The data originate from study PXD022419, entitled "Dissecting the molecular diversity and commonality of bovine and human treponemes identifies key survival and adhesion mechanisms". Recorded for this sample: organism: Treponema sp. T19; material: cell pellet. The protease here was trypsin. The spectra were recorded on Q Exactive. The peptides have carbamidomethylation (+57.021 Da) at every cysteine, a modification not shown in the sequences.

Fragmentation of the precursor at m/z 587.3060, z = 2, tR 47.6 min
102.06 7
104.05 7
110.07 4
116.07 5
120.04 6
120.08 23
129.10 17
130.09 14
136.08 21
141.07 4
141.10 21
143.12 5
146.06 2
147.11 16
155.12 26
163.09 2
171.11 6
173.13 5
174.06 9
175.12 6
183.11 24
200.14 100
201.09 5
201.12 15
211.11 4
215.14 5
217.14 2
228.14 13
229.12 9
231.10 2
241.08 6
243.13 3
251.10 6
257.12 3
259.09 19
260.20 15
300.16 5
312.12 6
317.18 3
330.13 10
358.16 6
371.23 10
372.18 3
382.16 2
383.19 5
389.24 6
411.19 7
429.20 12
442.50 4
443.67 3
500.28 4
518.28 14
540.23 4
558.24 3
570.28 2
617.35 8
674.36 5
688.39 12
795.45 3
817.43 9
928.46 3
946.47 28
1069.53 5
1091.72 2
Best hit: NIEEAVEEIK (confident, 99%)
Modifications: none; Formula: C50H84N12O20; Share of listed intensity explained: 63%; Backbone bonds with an ion: 8 of 9; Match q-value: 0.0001; From protein: Signal recognition particle protein (ffh, A0AA87NNP4); Order taken from the database: N1-I2
Ion assignments: 102.06 -> imm(E), 129.10 -> y1-H2O, 130.09 -> y1-NH3, 143.12 -> internal AV-CO, 147.11 -> y1, 171.11 -> internal AV, 200.14 -> a2, 201.09 -> internal EA, 201.12 -> internal VE-CO, 211.11 -> b2-NH3, 215.14 -> internal IE-CO, 228.14 -> b2, 229.12 -> internal VE, 241.08 -> internal EE-H2O, 243.13 -> internal IE, 259.09 -> internal EE, 260.20 -> y2, 300.16 -> internal EAV, 312.12 -> internal EEA-H2O, 330.13 -> internal EEA, 358.16 -> internal VEE, 371.23 -> y3-H2O, 372.18 -> internal IEE, 389.24 -> y3, 429.20 -> internal EEAV, 500.28 -> y4-H2O, 518.28 -> y4, 540.23 -> b5-NH3, 617.35 -> y5, 688.39 -> y6, 817.43 -> y7, 946.47 -> y8